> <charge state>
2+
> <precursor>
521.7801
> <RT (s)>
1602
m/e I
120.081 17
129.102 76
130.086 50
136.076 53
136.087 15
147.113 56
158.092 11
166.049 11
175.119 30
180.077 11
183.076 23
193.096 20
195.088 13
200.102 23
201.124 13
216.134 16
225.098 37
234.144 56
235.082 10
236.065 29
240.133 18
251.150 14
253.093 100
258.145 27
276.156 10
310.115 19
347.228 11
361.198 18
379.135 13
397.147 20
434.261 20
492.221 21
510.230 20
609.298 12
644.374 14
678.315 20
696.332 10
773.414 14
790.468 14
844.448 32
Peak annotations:
129.102 y1-H2O
130.086 y1-NH3
147.113 y1
195.088 internal HG
201.124 internal SL
216.134 y2-H2O
225.098 a2
234.144 y2
235.082 b2-H2O
240.133 internal GSL-H2O
253.093 b2
258.145 internal GSL
310.115 b3
347.228 y3
379.135 b4-H2O
397.147 b4
434.261 y4
492.221 b5-H2O
510.230 b5
609.298 b6
678.315 b7-H2O
696.332 b7
790.468 y8
Best match: DHGSLVSLSK [confident]
Molecular formula: C44H75N13O16
Error: +0.2 ppm
Cleavages seen: 8 of 9
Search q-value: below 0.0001
Source protein: NADH dehydrogenase (ndh, B4EVE9)
Position in protein: 362-371
Species: Proteus mirabilis
Measured neutral mass: 1041.546 Da
Order taken from the database: D1-H2

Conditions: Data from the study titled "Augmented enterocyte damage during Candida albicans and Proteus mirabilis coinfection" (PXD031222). The study's record names Candida albicans and Proteus mirabilis HI4320. Sample conditions: strain: HI4320; medium: KBM cell culture medium; treatment: none (unconditioned medium); time: 5 h. Enzyme used for proteolysis: trypsin. Tandem mass spectra were obtained on Q Exactive HF.